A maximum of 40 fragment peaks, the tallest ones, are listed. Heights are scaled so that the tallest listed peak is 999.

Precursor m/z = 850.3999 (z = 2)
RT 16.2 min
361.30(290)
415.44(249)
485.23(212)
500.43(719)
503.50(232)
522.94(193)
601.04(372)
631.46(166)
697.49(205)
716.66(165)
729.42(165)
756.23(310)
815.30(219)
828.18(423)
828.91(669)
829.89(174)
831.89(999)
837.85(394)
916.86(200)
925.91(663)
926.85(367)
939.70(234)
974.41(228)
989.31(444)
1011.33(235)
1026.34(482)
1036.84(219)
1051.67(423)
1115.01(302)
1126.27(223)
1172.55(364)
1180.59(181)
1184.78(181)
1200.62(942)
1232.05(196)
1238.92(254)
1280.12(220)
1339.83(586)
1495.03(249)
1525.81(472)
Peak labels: 1200.62 y10; 500.43 b5; 1339.83 b13; 1525.81 b14; 601.04 y10^2+; 361.30 y2; 415.44 y3-17; 503.50 y4; 974.41 y8; 815.30 y14^2+; 485.23 y4-18; 1180.59 b11-17
Candidates:
- AIEDAPEDNELAAWR, 0.90
PTMs: none; Error: +0.2 ppm; Share of listed intensity explained: 34%; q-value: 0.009; Taxon: Phaeodactylum tricornutum; Residues the ladder does not order: I2-A5, P6-E7, D8-L11

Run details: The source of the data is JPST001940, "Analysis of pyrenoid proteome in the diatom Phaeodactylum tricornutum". The biological source of the sample is Phaeodactylum tricornutum. Proteins were digested with trypsin. Instrument used: LTQ Orbitrap. Fragments were measured at unit resolution, so match them within 0.5 m/z.